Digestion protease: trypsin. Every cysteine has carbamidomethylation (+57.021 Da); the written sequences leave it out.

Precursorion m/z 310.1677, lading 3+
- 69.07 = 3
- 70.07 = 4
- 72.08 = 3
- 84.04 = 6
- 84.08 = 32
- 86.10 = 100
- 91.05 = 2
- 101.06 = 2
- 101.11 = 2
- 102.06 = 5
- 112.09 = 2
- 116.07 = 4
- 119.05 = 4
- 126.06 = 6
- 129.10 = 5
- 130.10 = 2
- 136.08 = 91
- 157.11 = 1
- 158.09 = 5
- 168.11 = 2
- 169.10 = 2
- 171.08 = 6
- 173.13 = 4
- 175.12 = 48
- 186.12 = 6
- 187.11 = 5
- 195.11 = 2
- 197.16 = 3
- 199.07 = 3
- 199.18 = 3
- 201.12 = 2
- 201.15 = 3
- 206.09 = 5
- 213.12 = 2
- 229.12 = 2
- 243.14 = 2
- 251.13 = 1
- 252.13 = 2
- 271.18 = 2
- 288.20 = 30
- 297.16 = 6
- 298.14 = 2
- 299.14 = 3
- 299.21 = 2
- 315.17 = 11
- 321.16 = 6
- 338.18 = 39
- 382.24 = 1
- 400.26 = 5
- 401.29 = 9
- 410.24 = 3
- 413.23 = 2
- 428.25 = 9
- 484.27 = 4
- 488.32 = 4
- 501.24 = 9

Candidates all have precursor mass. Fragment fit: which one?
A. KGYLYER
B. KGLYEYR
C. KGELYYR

Choose C, KGELYYR.

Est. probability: 98%
What each peak is:
- immonium E-H2O, 84.04
- immonium K-NH3, 84.08
- immonium L/I, 86.10
- a1, 101.11
- immonium E, 102.06
- immonium R-NH3, 112.09
- immonium Y, 136.08
- y1-H2O, 157.11
- y1-NH3, 158.09
- b2-H2O, 168.11
- b2-NH3, 169.10
- y1, 175.12
- b2, 186.12
- int EL, 243.14
- y3++, 251.13
- b3-H2O, 297.16
- b3-NH3, 298.14
- b3, 315.17
- y2-NH3, 321.16
- y2, 338.18
- a4, 400.26
- b4-H2O, 410.24
- b4, 428.25
- y3, 501.24